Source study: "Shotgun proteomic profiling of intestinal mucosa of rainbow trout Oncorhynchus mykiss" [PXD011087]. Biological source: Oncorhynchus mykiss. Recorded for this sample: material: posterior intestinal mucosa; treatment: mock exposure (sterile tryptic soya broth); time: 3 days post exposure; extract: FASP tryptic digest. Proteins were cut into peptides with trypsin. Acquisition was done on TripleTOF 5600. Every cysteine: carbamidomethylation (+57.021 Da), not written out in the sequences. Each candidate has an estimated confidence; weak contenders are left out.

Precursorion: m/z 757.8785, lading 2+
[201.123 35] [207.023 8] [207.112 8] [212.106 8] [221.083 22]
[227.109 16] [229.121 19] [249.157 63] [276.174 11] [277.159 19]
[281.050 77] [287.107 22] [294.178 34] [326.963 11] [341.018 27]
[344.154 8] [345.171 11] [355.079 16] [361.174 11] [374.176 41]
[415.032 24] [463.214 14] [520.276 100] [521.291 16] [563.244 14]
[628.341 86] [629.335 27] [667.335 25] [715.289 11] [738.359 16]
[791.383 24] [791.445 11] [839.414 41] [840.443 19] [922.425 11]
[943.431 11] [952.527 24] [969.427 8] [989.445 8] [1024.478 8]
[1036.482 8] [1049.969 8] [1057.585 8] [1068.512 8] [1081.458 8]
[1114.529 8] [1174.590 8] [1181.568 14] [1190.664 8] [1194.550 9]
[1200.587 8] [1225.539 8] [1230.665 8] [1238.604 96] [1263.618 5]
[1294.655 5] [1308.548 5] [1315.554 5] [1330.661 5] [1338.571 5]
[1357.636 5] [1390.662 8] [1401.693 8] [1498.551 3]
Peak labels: y2 +FK at 294.178; y4 +PE at 520.276; y5 +F at 667.335; y7 +TA at 839.414; y8 +L at 952.527; y11 +GGD at 1181.568; y12 +G at 1238.604; y13 +Y at 1401.693; b2 +LY at 277.159; b6 at 563.244; a2 at 249.157
Potential peptides:
* LYGGGDLTAFPEFK: very high, 98%
Calculated monoisotopic mass: 1513.7453 Da
Precursor mass error: -1.9 ppm
Matched intensity: 36%
Residues whose order the peaks leave open: G4-D6, T8-A9, P11-E12, F13-K14